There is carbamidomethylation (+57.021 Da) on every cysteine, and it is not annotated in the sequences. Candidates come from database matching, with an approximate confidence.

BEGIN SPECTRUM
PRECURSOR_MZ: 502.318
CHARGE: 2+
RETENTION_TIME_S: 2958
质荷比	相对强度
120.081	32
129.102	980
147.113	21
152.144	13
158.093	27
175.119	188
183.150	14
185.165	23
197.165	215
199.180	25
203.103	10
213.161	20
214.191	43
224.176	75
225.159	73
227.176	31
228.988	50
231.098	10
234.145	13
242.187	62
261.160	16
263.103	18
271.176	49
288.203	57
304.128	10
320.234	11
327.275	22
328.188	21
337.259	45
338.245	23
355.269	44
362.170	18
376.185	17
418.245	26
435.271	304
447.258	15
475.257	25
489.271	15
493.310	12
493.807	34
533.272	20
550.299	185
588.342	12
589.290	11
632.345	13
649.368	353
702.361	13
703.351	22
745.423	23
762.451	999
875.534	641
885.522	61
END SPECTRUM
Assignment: KLLVDFLR
How sure: confident, 99%
Competing matches: none close
Modifications: none | Bond coverage: 7 of 7 | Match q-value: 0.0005 | Order not shown by the fragments: none
Annotation:
y6	762.451
y7	875.534
y5	649.368
y3	435.271
y1	175.119
y4	550.299
b2-H2O	224.176
b2-NH3	225.159
b2	242.187
y2	288.203
y2-NH3	271.176
b3-H2O	337.259
b3	355.269
a2	214.191
precursor-NH3^2	493.807
immonium F	120.081
internal LL	227.176
y1-NH3	158.093
y3-NH3	418.245
internal LL-CO	199.180
internal LVDF	475.257
internal LV-CO	185.165
y6-NH3	745.423
b3-NH3	338.245
a3	327.275
internal LVD	328.188
y4-NH3	533.272
internal LV	213.161
internal DF	263.103
internal VDF	362.170
internal DFL	376.185
internal FL	261.160
y5-NH3	632.345
precursor-H2O^2	493.310

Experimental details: Sample conditions: organism: Metallosphaera javensis; material: whole cells; treatment: none (host monoculture). Digestion was done with trypsin. Acquired on Orbitrap Exploris 480 with HCD.